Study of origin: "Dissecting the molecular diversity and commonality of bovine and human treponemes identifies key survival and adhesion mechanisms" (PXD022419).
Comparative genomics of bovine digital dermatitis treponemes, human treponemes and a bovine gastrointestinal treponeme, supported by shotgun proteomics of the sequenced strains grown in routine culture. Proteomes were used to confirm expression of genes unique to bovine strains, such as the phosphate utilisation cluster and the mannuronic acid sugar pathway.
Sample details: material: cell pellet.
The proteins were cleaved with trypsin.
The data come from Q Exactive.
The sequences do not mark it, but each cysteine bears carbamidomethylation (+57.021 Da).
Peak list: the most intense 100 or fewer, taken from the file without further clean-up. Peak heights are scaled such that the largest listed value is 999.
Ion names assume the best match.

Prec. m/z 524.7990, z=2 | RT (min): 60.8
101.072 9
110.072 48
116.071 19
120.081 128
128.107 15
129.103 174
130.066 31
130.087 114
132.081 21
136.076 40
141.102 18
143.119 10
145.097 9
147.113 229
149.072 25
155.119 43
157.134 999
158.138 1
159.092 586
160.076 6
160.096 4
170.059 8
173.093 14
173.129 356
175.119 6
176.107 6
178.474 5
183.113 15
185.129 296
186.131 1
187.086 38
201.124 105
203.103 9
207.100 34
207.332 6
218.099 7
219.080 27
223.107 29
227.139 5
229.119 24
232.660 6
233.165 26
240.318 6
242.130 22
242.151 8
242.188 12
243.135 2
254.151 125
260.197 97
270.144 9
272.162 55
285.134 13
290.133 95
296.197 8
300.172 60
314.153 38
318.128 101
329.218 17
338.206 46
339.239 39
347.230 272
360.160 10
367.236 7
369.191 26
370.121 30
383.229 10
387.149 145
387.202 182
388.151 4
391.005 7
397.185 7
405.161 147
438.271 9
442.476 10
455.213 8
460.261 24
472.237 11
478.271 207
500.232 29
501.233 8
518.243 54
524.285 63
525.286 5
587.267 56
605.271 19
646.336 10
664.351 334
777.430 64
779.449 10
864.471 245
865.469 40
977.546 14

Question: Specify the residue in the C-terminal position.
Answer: Lysine, K.

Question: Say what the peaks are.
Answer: y1-H2O (129.103), y1-NH3 (130.087), y1 (147.113), a2 (157.134), a2 13C (158.138), immonium W (159.092), immonium W 13C (160.096), int. LS-CO (173.129), int. LS-H2O (183.113), b2 (185.129), b2 13C (186.131), int. LS (201.124), int. MS (219.080), y2-H2O (242.188), b3-H2O (254.151), y2 (260.197), b3 (272.162), int. WM-CO (290.133), int. IW (300.172), int. WM (318.128), y3-H2O (329.218), y3 (347.230), b4-H2O (367.236), int. SIW-H2O (369.191), int. WMS-H2O (387.149), int. SIW (387.202), int. WMS-H2O 13C (388.151), int. WMS (405.161), y4-H2O (460.261), y4 (478.271), int. SIWM (518.243), y5-H2O (646.336), y5 (664.351), y6 (777.430), y7 (864.471), y7 13C (865.469), y8 (977.546)

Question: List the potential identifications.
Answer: ALSIWMSIK
Probability correct: 99%
Competing matches: -